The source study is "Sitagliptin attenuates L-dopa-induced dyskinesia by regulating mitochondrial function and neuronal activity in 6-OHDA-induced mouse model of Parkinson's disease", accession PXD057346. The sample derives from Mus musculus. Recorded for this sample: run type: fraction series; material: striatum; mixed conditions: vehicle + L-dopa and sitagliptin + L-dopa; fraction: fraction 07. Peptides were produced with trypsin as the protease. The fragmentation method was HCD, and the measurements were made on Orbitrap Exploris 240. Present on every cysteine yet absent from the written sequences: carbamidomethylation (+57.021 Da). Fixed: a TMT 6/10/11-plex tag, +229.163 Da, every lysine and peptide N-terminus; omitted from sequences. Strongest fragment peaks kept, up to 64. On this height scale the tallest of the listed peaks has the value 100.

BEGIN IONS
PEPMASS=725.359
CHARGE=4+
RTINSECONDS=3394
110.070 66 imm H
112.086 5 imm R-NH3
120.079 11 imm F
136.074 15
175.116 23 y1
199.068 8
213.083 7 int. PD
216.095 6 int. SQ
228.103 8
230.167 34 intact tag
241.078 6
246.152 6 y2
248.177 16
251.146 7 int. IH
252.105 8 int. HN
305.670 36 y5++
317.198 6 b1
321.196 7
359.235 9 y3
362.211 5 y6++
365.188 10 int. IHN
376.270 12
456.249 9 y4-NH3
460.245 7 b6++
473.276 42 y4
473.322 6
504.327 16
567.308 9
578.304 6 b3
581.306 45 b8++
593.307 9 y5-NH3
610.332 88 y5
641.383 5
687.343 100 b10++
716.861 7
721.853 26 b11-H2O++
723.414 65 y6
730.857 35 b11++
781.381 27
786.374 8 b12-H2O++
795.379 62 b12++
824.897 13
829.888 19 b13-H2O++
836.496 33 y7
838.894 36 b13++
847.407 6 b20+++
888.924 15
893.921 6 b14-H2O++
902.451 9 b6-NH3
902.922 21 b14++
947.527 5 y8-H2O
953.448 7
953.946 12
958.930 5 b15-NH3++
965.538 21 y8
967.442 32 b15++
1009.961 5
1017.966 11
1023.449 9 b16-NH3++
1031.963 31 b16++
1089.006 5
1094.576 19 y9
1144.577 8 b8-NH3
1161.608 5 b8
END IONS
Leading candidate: SFNQGRIEPDSESQEEIIHNIAR 99%
Chemical formula: C120[13C]4H197N36[15N]O43
Calculated monoisotopic mass: 2897.4471 Da
Intensity explained: 83%
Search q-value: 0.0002
Protein match: BH3-interacting domain death agonist (Bid, P70444)
Protein positions: 66-88
Protein's organism: Mus musculus
Observed mass: 2897.407 Da
Residues the ladder does not order: F2-N3, Q4-R6, I7-E8, P9-D10